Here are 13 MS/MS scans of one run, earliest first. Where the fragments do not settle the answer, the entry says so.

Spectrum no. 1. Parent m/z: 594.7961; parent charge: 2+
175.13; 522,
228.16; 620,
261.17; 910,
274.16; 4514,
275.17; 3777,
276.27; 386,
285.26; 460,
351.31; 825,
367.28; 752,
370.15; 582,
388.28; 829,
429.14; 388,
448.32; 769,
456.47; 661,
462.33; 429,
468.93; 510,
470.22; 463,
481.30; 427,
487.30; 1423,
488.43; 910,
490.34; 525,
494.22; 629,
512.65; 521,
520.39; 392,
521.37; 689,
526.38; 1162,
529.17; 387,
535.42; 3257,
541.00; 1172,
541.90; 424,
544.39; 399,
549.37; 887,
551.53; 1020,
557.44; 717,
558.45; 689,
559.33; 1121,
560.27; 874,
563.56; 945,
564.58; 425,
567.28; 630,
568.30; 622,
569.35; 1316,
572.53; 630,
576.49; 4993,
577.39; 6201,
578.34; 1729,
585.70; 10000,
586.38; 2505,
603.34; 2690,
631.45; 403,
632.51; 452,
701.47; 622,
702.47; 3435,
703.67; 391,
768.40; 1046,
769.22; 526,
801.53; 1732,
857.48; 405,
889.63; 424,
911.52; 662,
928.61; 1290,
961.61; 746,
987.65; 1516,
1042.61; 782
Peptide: (cam)-GSGEVVDQVNK
Confidence in the match: 0.60
Peak labels: y2 261.17, b4-18 370.15, b4 388.28, b5 487.30, parent-18^2 585.70, y5 603.34, b7 701.47, y6 702.47, y6 iso1 703.67, y7 801.53, b9-17 911.52, b9 928.61, y9 987.65, b10 1042.61

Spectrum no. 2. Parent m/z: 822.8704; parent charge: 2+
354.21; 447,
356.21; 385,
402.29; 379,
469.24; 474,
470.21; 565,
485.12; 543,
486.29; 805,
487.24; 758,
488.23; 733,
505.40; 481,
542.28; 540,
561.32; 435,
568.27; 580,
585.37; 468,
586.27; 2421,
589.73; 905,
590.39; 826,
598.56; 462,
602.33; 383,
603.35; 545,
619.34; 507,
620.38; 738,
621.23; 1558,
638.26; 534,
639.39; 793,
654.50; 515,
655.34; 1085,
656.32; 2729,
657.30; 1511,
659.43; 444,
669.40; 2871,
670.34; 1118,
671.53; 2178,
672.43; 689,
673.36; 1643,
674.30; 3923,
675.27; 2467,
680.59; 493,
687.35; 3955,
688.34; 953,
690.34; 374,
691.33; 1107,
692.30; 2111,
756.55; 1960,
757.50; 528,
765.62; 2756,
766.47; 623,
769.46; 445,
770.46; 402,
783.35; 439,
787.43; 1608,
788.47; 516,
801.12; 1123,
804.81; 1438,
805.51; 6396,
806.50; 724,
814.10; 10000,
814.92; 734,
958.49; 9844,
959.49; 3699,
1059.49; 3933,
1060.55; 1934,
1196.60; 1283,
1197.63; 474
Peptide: N(deam)GIYHTPGSTYYDR
Confidence in the match: 0.80
Peak labels: b5-18 568.27, b5 586.27, a6 659.43, b6-18 669.40, y11-18^2 671.53, b6 687.35, b6 iso1 688.34, y13^2 765.62, y6-17 787.43, y6-17 iso1 788.47, parent-18^2 814.10, y8 958.49, y8 iso1 959.49, y9 1059.49, y9 iso1 1060.55, y10 1196.60, y10 iso1 1197.63

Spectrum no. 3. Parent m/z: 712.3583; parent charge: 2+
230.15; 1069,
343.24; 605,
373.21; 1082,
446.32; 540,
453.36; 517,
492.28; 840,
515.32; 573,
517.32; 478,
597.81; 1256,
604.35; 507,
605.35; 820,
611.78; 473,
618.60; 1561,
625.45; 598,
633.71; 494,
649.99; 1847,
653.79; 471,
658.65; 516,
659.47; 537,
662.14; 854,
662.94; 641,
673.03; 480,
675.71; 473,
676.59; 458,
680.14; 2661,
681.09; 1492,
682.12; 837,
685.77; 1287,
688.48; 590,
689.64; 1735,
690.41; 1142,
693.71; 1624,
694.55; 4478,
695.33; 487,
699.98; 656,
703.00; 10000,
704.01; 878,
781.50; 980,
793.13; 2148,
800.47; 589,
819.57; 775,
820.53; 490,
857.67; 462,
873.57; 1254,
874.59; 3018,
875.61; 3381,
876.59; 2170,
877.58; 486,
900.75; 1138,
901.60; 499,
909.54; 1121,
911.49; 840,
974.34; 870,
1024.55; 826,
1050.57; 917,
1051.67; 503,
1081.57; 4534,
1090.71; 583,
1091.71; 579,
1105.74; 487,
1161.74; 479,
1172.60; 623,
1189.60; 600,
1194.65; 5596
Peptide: TQLGDQYTALE(cam)K
Confidence in the match: 0.70
Not ruled out: TQLGDQYTALEK(cam) [0.05]
The doubt is over which residue is modified.
Peak labels for the first candidate: b2 230.15, b3 343.24, y3 446.32, b5 515.32, y4 517.32, y10^2 597.81, b6-18 625.45, y11^2 662.14, parent-18^2 703.00, y6 781.50, y7 909.54, y8 1024.55, y9 1081.57, y10 1194.65

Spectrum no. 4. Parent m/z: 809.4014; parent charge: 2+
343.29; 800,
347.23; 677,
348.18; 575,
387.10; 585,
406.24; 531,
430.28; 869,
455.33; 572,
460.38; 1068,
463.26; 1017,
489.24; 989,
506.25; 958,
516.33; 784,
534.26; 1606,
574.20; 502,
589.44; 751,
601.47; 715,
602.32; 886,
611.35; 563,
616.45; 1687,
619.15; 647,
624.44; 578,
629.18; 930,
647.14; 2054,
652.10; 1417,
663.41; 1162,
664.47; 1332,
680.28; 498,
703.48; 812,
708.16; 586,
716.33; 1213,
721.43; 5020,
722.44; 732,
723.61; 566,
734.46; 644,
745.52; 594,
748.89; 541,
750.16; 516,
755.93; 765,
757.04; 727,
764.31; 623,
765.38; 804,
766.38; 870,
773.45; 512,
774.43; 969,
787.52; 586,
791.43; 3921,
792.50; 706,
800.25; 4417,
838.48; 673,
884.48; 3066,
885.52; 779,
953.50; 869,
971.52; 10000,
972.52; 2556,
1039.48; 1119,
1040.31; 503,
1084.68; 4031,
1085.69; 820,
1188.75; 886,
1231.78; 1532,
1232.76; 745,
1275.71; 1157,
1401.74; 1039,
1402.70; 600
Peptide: GEEAFISYPH(cam)SPVK
Confidence in the match: 0.90
Modifications: carbamidomethylation on H10; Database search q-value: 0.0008; Order not fixed by the main ion series: G1-E3, P12-K14
Peak labels: y3 343.29, b4 387.10, y4 430.28, a5 506.25, b5-18 516.33, b5 534.26, y10^2 616.45, y5 624.44, b6 647.14, y11^2 652.10, y6-18 703.48, b7-18 or y12^2 716.33, y6 721.43, y6 iso1 722.44, b7 734.46, parent-18^2 800.25, y7 884.48, y7 iso1 885.52, y8-18 953.50, y8 971.52, y8 iso1 972.52, y9 1084.68, y9 iso1 1085.69, b10 1188.75, y10 1231.78, y10 iso1 1232.76, b11 1275.71

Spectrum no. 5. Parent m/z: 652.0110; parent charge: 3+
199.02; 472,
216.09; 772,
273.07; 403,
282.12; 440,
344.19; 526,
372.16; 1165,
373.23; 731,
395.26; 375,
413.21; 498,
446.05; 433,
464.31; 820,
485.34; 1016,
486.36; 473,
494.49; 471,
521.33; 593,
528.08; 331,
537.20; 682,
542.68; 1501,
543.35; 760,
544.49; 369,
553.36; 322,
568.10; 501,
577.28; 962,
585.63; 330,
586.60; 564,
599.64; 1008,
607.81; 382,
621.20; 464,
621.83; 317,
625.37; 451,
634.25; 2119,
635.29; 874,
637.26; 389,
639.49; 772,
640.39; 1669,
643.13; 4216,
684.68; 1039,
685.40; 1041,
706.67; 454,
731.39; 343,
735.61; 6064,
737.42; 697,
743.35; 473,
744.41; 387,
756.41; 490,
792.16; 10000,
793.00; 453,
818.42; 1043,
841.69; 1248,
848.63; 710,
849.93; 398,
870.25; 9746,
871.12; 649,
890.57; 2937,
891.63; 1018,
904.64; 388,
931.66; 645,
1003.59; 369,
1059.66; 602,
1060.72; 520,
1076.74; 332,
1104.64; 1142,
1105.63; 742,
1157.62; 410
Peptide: (cam)-SAGVITAVNPHLGYEAAAR
Confidence in the match: 0.75
Peak labels: b2 216.09, b3 273.07, b4 372.16, b5 485.34, y9^2 494.49, y10^2 542.68, y11^2 599.64, y12-18^2 or b7-17 640.39, y13^2 684.68, y14^2 735.61, y7 737.42, b8 756.41, y15^2 792.16, y16^2 841.69, y17^2 870.25, b18^2 890.57, b11 1104.64, b11 iso1 1105.63

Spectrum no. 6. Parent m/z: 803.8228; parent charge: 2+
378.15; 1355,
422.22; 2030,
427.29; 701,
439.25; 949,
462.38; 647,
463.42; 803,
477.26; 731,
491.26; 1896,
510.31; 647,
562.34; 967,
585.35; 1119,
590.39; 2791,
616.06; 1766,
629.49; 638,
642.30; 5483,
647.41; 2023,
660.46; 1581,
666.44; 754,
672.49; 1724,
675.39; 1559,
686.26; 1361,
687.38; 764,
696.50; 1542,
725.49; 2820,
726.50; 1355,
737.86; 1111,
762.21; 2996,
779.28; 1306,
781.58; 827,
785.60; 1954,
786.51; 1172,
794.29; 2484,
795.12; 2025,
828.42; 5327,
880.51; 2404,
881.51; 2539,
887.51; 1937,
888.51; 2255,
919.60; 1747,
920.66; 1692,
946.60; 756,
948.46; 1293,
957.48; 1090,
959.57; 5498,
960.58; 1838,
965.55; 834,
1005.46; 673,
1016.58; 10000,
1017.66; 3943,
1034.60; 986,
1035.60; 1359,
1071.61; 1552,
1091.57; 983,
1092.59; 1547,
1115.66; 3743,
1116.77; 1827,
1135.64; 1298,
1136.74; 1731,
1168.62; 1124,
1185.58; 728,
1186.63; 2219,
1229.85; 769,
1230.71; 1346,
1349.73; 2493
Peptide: AWYDNEWGYSC(cam)R
Confidence in the match: 0.99
Modifications: carbamidomethylation on C11; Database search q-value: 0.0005; Order not fixed by the main ion series: A1-W2, S10-R12
Peak labels: y3 422.22, y4 585.35, y5 642.30, y10-18^2 666.44, y10^2 675.39, b6 779.28, y6 828.42, b7-17 948.46, y7 957.48, b7 965.55, b8-17 1005.46, y8 1071.61, b9 1185.58, y9 1186.63, y10 1349.73

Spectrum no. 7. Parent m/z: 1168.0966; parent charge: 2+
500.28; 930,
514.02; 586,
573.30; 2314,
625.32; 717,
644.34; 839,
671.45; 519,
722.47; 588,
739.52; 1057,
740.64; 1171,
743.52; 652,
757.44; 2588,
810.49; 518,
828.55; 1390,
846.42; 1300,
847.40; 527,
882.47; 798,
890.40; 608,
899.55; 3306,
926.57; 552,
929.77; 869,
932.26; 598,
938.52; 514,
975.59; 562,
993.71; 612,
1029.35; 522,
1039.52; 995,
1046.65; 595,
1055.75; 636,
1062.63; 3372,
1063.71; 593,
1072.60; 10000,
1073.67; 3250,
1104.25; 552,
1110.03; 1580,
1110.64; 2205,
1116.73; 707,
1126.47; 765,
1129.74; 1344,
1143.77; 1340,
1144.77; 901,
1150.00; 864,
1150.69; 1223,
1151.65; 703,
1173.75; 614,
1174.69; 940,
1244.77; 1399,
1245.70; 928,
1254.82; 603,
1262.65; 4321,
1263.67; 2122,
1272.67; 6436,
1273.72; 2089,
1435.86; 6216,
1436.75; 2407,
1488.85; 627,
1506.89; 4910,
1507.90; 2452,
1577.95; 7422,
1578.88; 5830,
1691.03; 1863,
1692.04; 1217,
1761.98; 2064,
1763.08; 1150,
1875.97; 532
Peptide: DKGGNTAIAAYVTPESADIEALK at M+1
Confidence in the match: 0.99
Modifications: none; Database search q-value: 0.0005; Order not fixed by the main ion series: K2-N5, T6-A7, S16-K23
Peak labels: b6 or y5 573.30, b7 644.34, y6-17 671.45, b8-18 739.52, b8-17 740.64, b8 757.44, b9-18 810.49, b9 828.55, y8 846.42, y8 iso1 847.40, b10-17 882.47, b10 899.55, y18^2 932.26, y9 975.59, y10-17 1055.75, b11 1062.63, b11 iso1 1063.71, y10 1072.60, y10 iso1 1073.67, y22^2 1110.03, b12-18 1143.77, b12-18 iso1 1144.77, y11 1173.75, b13-18 1244.77, y12-18 1254.82, b13 1262.65, b13 iso1 1263.67, y12 1272.67, y12 iso1 1273.72, y13 1435.86, y13 iso1 1436.75, y14 1506.89, y14 iso1 1507.90, y15 1577.95, y15 iso1 1578.88, y16 1691.03, y16 iso1 1692.04, y17 or b18 1761.98

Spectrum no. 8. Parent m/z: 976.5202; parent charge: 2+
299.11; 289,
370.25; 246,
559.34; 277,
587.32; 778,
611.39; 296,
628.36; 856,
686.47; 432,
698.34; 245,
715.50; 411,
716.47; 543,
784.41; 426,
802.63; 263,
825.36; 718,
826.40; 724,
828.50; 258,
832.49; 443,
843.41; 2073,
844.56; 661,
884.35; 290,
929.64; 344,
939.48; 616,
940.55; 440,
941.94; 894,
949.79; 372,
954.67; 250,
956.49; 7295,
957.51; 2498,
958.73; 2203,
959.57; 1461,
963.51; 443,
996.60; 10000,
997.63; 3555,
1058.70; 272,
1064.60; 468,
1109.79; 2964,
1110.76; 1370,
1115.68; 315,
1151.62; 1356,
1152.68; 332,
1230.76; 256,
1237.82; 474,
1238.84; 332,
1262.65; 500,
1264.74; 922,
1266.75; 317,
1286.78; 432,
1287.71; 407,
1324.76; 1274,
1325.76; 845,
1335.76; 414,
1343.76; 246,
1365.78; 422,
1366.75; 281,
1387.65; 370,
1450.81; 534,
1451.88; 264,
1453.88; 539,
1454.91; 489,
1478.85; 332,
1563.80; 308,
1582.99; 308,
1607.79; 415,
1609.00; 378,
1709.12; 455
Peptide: (cam)-AGLAEESQIPNVVLETPK
Confidence in the match: 0.70
Peak labels: b3 299.11, b4 370.25, y5 587.32, b6 628.36, y6 686.47, b7-17 698.34, b8-18 825.36, b8-17 826.40, b8 843.41, b8 iso1 844.56, b9-17 939.48, b9-17 iso1 940.55, b9 956.49, b9 iso1 957.51, y9 996.60, y9 iso1 997.63, y10 1109.79, y10 iso1 1110.76, y11 1237.82, y11 iso1 1238.84, b12 1266.75, y12 1324.76, y12 iso1 1325.76, b13 1365.78, b13 iso1 1366.75, a14 1450.81, y13 1453.88, y13 iso1 1454.91, b14 1478.85, y14 1582.99, b15 1607.79

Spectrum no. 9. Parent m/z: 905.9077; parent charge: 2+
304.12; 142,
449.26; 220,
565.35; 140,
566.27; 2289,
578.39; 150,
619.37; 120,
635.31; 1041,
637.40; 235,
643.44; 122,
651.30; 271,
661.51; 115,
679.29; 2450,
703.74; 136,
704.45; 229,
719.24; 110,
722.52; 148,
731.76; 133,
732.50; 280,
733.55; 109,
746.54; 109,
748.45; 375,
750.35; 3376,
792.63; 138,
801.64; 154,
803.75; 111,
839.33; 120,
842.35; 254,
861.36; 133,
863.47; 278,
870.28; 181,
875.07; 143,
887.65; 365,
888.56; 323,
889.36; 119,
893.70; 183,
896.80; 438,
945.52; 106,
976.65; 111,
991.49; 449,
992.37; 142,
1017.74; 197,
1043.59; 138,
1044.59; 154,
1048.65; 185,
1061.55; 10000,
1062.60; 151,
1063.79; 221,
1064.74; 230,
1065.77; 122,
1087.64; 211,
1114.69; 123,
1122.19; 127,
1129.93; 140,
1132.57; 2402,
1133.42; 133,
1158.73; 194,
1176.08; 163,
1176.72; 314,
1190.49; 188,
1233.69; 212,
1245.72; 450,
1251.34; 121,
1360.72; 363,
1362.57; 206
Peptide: (+26)-GGYFDLAPTDLGENC(cam)R
Confidence in the match: 0.85
Modifications: an acetaldehyde adduct on the N-terminus and carbamidomethylation on C15; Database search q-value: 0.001; Order not fixed by the main ion series: G1-F4, P8-T9, N14-R16
Peak labels: y3 449.26, b5 566.27, y5 635.31, a6 651.30, b6 679.29, b7-18 732.50, b7-18 iso1 733.55, y6 748.45, b7 750.35, y7 863.47, y9 1061.55, y9 iso1 1062.60, y10 1132.57, y10 iso1 1133.42, b11 1176.72, b12 1233.69, y11 1245.72, y12 1360.72, b13 1362.57

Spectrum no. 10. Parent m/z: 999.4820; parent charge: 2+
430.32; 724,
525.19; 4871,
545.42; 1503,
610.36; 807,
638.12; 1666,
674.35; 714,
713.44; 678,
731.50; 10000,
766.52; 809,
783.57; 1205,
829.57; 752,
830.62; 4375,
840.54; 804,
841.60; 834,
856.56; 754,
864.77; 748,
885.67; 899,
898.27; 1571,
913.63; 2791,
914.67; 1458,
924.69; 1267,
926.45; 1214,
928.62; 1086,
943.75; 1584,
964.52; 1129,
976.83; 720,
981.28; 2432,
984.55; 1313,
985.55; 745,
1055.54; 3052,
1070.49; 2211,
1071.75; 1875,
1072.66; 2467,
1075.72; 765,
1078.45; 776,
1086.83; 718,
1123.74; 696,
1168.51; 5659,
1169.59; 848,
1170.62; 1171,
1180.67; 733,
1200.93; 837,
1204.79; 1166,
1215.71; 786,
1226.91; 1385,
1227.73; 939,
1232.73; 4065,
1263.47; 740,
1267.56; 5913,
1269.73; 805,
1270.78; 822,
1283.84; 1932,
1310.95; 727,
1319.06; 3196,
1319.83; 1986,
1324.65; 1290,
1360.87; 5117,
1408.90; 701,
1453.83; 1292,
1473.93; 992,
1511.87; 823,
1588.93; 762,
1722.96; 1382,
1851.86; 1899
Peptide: (+26)-YGYDIQC(cam)EIVGEDGIIK
Confidence in the match: 0.90
Modifications: an acetaldehyde adduct on the N-terminus and carbamidomethylation on C7; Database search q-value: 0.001; Order not fixed by the main ion series: Y1-Y3, G14-I16
Peak labels: y4 430.32, b4 525.19, y5 545.42, a5 610.36, b5 638.12, y6 674.35, y7-18 713.44, y7 731.50, b6 766.52, y8 830.62, b7 926.45, y9 943.75, b8 1055.54, y10 1072.66, b9 1168.51, b9 iso1 1169.59, y11-17 1215.71, y11 1232.73, b10 1267.56, b11 1324.65, y12 1360.87, b12 1453.83, y13 1473.93, y14 1588.93, b16 1851.86

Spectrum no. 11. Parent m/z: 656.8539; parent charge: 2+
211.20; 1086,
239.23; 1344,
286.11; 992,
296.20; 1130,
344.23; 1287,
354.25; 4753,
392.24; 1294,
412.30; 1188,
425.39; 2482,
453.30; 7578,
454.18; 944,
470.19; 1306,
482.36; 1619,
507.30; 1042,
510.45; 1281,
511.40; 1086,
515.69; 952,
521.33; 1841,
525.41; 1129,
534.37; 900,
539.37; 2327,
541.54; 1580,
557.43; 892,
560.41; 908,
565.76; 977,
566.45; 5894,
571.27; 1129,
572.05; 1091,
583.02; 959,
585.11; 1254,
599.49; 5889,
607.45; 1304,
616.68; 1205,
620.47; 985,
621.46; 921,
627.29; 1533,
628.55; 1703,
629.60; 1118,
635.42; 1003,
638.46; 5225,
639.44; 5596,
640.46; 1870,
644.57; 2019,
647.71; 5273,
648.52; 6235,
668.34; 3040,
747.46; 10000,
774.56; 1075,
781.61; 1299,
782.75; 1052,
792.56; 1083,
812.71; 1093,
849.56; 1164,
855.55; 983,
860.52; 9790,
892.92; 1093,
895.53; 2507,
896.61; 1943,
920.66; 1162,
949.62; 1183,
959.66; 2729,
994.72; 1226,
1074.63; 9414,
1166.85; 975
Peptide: (+26)-VLDVIVNEEEK
Confidence in the match: 0.80
Peak labels: a2 211.20, b2 239.23, b3 354.25, a4 425.39, b4 453.30, b4 iso1 454.18, y4 534.37, b5 566.45, parent-18^2 647.71, y6 747.46, y7 860.52, y8 959.66, y9 1074.63

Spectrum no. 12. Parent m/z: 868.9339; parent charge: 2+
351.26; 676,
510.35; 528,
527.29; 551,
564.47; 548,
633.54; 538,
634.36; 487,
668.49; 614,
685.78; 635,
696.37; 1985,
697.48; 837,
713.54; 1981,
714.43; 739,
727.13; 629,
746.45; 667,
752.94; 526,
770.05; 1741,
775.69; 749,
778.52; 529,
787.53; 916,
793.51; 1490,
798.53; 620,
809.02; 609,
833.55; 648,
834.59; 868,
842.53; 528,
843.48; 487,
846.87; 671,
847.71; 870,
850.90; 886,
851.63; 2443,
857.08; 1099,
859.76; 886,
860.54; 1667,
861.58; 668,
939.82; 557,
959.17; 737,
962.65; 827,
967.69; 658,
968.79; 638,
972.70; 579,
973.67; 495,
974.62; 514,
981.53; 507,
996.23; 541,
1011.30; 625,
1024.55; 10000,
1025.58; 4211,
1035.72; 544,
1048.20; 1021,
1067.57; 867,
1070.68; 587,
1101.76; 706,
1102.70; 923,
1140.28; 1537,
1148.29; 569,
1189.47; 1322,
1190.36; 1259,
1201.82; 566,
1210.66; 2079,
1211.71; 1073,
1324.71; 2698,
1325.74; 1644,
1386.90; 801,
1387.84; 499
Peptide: GELINWPESFNVFGK
Confidence in the match: 0.99
Modifications: none; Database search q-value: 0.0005; Order not fixed by the main ion series: G1-I4, P7-E8, S9-F10, N11-V12, F13-K15
Peak labels: y3 351.26, b5-17 510.35, b5 527.29, y5 564.47, b6-17 696.37, b6-17 iso1 697.48, b6 713.54, b6 iso1 714.43, b7-17 793.51, y7 798.53, parent-18^2 859.76, y9 1024.55, y9 iso1 1025.58, y10 1210.66, y10 iso1 1211.71, y11 1324.71, y11 iso1 1325.74, b12 1386.90, b12 iso1 1387.84

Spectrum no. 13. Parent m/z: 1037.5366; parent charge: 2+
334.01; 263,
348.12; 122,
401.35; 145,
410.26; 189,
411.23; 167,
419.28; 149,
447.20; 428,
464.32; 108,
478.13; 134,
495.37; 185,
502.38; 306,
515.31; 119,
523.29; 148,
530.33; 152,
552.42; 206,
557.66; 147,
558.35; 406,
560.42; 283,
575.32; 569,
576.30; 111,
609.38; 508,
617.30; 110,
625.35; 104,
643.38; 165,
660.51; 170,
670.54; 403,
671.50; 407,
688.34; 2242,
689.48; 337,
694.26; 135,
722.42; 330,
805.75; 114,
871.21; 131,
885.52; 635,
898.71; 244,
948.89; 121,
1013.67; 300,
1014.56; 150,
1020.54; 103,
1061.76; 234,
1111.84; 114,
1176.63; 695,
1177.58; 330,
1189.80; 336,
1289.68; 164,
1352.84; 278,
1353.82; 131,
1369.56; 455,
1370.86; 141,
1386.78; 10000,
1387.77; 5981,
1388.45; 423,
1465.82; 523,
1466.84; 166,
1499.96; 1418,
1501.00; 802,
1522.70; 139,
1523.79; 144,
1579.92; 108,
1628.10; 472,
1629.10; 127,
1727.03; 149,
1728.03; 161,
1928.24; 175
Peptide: ADFLQIPLYQYLGGFNSK
Confidence in the match: 0.99
Modifications: none; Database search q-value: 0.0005; Order not fixed by the main ion series: A1-F3, P7-L8, G14-K18
Peak labels: b3 334.01, b4 447.20, y5 552.42, b5-17 558.35, b5 575.32, b5 iso1 576.30, y6 609.38, b6-18 670.54, b6-17 671.50, b6 688.34, b6 iso1 689.48, y7 722.42, y8 885.52, b8 898.71, y9 1013.67, y9 iso1 1014.56, b9 1061.76, y10 1176.63, y10 iso1 1177.58, b10 1189.80, b11 1352.84, b11 iso1 1353.82, y12-17 1369.56, y12 1386.78, y12 iso1 1387.77, b12 1465.82, b12 iso1 1466.84, y13 1499.96, y13 iso1 1501.00, y14 1628.10, y14 iso1 1629.10

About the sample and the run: Sample source (organism): Bacillus subtilis subsp. subtilis str. 168. Sample conditions: strain: 168 trp+; material: cells; extract: trypsin digest; method: LTQ Orbitrap Elite, CID. Protease: trypsin. Fragmentation used: CID. The fragment scans are low resolution (about ±0.5 m/z).